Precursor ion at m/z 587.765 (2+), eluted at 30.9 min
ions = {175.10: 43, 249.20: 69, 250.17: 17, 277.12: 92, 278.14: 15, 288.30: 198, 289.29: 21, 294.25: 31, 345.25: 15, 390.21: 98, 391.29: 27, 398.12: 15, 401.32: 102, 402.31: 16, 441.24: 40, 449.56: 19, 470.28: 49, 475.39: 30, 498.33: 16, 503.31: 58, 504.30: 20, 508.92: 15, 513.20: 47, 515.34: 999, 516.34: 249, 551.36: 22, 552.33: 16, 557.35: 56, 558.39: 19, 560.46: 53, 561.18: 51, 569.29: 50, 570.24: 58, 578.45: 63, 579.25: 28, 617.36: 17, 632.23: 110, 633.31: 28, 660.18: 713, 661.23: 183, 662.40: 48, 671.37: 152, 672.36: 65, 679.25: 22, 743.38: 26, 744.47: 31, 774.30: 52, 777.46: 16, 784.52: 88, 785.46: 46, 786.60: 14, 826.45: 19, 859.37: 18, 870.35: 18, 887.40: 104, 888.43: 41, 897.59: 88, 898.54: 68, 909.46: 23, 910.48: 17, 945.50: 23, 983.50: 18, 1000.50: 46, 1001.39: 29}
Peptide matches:
#1 VC[Trioxidation]M[Oxidation]DFNIIR, 90%
Calculated mass: 1173.5158 Da
Matched intensity: 61%
Cleavages seen: 5 of 8
From protein: Isoleucine--tRNA ligase, cytoplasmic (IARS1, P41252)
Taxon: Homo sapiens
Assigned peaks:
ion	m/z
y1	175.10
y2	288.30
y3	401.32
y3 iso1	402.31
b4	513.20
y4	515.34
y4 iso1	516.34
a5	632.23
b5	660.18
b5 iso1	661.23
b6	774.30
b7	887.40
b7 iso1	888.43
b8	1000.50
b8 iso1	1001.39

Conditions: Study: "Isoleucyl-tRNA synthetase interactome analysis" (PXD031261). The biological material was derived from Homo sapiens. The sample: strain: HEK293T; material: cells; extract: anti-Flag affinity purification eluate, in-gel tryptic digest. The digest was prepared with trypsin. Data were collected with CID fragmentation on Orbitrap Fusion Lumos. Fragment tolerance: 0.5 m/z.